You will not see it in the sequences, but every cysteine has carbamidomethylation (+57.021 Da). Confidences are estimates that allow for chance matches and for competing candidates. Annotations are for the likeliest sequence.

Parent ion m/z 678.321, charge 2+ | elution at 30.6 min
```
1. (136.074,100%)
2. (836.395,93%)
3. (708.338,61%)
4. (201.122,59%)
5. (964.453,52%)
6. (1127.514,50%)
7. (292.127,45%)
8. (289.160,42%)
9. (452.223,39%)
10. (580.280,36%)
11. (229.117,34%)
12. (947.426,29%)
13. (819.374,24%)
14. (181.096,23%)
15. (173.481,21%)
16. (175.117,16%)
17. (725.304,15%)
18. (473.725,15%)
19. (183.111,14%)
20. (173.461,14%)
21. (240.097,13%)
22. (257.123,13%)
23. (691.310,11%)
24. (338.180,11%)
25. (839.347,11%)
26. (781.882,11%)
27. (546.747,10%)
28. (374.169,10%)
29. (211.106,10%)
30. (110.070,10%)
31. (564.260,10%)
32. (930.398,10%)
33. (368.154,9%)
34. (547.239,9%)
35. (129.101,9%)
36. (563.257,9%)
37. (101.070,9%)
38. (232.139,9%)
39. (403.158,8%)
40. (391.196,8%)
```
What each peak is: imm Q (101.070); imm Y (136.074); y(1) (175.117); a(2) (201.122); b(2)-H2O (211.106); b(2) (229.117); y(2) (232.139); int QQ (257.123); y(3) (289.160); int YQ (292.127); b(3)-H2O (374.169); int VYQ (391.196); y(4) (452.223); y(5)-NH3 (563.257); y(9)²⁺ (564.260); y(5) (580.280); y(6)-NH3 (691.310); y(6) (708.338); y(7)-NH3 (819.374); y(7) (836.395); y(8)-NH3 (947.426); y(8) (964.453); y(9) (1127.514)
Peptide call: EVYQQQQYGGR, 0.99
Monoisotopic mass: 1354.6266 Da
Bonds covered: 9 of 10
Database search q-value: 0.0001
Neutral mass: 1354.627 Da

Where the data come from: The biological material was derived from Labeo rohita. Sample details: material: intestine tissue; treatment: vehicle (PBS injection); time: 48 hours post infection. The digestion used trypsin. The instrument was Orbitrap Fusion, and the fragmentation method was HCD.